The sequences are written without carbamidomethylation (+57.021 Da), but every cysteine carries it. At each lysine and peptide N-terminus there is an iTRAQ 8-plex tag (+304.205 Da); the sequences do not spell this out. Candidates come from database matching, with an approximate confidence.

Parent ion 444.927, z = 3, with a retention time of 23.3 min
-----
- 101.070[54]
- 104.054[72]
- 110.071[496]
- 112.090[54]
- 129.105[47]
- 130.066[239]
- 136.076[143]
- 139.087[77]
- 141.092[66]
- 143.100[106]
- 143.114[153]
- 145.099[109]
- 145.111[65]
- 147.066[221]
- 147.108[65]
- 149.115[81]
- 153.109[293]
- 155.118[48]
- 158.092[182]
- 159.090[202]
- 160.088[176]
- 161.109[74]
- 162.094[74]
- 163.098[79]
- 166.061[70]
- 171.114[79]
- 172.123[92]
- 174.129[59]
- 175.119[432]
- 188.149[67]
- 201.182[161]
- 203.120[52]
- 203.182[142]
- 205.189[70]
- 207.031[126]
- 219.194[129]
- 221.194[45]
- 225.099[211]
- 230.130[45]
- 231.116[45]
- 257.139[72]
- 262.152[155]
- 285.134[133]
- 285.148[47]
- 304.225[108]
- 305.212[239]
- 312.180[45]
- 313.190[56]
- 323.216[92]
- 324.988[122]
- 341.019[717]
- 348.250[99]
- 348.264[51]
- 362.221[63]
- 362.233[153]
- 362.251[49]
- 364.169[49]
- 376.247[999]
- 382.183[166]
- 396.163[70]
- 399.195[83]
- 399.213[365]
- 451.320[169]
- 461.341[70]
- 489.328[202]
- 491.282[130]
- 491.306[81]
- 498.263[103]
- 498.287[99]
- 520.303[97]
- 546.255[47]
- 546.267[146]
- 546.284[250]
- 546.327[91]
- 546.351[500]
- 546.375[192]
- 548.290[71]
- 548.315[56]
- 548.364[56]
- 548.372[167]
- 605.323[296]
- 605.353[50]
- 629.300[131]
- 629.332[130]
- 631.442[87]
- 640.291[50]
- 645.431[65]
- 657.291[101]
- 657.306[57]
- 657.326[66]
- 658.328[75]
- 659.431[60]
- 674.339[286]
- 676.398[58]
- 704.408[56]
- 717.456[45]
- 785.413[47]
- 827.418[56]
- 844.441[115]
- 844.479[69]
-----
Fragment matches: 175.119 -> y1 +R | 262.152 -> y2 +S | 399.213 -> y3 +H | 546.284 -> y4 +F | 674.339 -> y5 +Q | 844.441 -> y7 +GL | 376.247 -> b1 +A | 489.328 -> b2 +L | 546.351 -> b3 +G | 659.431 -> b4 +L | 158.092 -> y1-NH3 | 382.183 -> y3-NH3 | 657.306 -> y5-NH3 | 827.418 -> y7-NH3 | 348.250 -> a1 | 461.341 -> a2 | 631.442 -> a4 | 101.070 -> immonium Q | 110.071 -> immonium H | 305.212 -> tag ion
Peptide call: ALGLQFHSR
Chance of being right: 0.99
Modified residues: only the fixed ones; Elemental formula: C53[13C]7H97N18[15N]O15; Calculated mass: 1331.7617 Da; Bonds covered: 8 of 8; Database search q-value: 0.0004

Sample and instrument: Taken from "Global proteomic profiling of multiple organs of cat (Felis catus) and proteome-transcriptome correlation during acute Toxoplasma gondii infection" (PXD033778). Organism: Felis catus. Protein cleavage by trypsin. The spectra were recorded on TripleTOF 5600.